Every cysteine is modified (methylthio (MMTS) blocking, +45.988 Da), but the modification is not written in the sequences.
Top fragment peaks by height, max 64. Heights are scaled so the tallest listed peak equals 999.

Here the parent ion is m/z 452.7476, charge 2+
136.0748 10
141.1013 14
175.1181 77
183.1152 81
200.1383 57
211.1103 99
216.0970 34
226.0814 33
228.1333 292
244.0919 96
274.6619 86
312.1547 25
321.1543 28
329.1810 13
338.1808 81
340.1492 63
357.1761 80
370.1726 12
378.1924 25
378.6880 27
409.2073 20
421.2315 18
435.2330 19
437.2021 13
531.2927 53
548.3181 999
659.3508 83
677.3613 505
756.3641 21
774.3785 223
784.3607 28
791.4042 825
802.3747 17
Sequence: INEPLYR - 99%
Mass error: -0.8 ppm | Bond coverage: 5 of 6 | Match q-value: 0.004 | Residues whose order the peaks leave open: P4-L5
Fragment assignments: [(136.0748, "immonium Y"), (175.1181, "y1"), (200.1383, "a2"), (211.1103, "b2-17"), (216.0970, "int NE-28"), (226.0814, "int NE-18"), (228.1333, "b2"), (244.0919, "int NE"), (274.6619, "y4^2"), (321.1543, "y2-17"), (329.1810, "a3"), (338.1808, "y2"), (340.1492, "b3-17"), (357.1761, "b3"), (437.2021, "b4-17"), (531.2927, "y4-17"), (548.3181, "y4"), (659.3508, "y5-18"), (677.3613, "y5"), (774.3785, "y6-17"), (791.4042, "y6")]

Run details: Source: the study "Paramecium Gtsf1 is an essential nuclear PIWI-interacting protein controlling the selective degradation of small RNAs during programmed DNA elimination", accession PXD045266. Sample: Paramecium triaurelia. Conditions of this sample: strain: 51; material: whole cells; time: about 1.5 h before onset of autogamy; extract: anti-FLAG immunoprecipitation. Proteolysis was carried out with trypsin. Instrument of acquisition: LTQ Orbitrap Elite.